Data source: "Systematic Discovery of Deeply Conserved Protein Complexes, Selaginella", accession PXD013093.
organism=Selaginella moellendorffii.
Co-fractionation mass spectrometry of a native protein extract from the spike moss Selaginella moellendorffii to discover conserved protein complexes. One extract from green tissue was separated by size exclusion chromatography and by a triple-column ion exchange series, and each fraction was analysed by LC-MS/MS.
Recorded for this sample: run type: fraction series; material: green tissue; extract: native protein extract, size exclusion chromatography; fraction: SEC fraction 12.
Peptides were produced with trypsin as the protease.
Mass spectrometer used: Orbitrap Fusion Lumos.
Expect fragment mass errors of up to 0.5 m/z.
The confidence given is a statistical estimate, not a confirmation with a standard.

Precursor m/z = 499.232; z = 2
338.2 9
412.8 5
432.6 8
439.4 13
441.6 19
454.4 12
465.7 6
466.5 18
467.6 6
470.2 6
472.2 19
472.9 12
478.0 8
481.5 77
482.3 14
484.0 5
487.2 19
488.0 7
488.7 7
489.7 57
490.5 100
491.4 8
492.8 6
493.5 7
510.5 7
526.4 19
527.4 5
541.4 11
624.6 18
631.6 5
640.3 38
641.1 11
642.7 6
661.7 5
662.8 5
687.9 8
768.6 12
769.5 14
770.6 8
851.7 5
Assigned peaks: 338.2 y2, 439.4 y3, 526.4 y4, 640.3 y5, 472.2 b4, 454.4 b4-H2O, 490.5 parent-H2O^2+, 527.4 y4 iso1, 641.1 y5 iso1
Assignment: EDINSTYR [98%]
Modified residues: none; Chemical formula: C41H64N12O17; Calculated monoisotopic mass: 996.4512 Da; Intensity explained: 36%; Backbone bonds with an ion: 4 of 7; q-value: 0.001; Protein: Sucrose-phosphate synthase (Sps2, D8RMM3); Location: 371-378; Organism: Selaginella moellendorffii; Precursor neutral mass: 996.449 Da; Order not fixed by the main ion series: E1-I3, Y7-R8